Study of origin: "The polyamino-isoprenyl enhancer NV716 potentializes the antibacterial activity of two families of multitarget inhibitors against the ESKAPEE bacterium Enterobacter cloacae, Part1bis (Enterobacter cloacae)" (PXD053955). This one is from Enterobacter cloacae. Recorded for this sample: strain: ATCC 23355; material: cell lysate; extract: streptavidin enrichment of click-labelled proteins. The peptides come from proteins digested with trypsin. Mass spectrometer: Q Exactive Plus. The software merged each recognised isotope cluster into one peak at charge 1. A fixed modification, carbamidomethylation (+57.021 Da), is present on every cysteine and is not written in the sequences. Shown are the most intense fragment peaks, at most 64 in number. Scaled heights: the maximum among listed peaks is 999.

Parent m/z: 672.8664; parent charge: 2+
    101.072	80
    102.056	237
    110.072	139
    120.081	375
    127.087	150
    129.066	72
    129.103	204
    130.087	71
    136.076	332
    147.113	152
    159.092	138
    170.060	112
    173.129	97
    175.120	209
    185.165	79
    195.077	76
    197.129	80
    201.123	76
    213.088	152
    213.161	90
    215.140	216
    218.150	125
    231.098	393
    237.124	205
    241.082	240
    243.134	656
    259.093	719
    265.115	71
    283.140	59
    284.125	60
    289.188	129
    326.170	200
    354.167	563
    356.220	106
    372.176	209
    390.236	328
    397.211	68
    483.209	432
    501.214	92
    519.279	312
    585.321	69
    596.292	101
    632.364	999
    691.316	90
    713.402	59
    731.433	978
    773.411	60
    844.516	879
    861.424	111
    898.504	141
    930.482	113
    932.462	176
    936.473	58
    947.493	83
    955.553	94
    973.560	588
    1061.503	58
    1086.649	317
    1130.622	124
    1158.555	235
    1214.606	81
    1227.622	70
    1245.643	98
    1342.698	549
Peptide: EELELVLETAAK 99%
Modified residues: none
Calculated monoisotopic mass: 1343.7184 Da
Matched intensity: 65%
Cleavages seen: 10 of 11
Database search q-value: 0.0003
Residues the ladder does not order: none
Assigned peaks:
y6: 632.36
y7: 731.43
y8: 844.52
b2: 259.09
internal EL: 243.13
y9: 973.56
b3-H2O: 354.17
b4-H2O: 483.21
a2: 231.10
y4: 390.24
y10: 1086.65
y5: 519.28
b2-H2O: 241.08
a1: 102.06
internal EL-CO: 215.14
b3: 372.18
y1-H2O: 129.10
y1: 147.11
y3: 289.19
y2: 218.15
internal LEL: 356.22
b5-H2O: 596.29
y9-H2O: 955.55
internal LV: 213.16
internal LV-CO: 185.17
y2-NH3: 201.12
y1-NH3: 130.09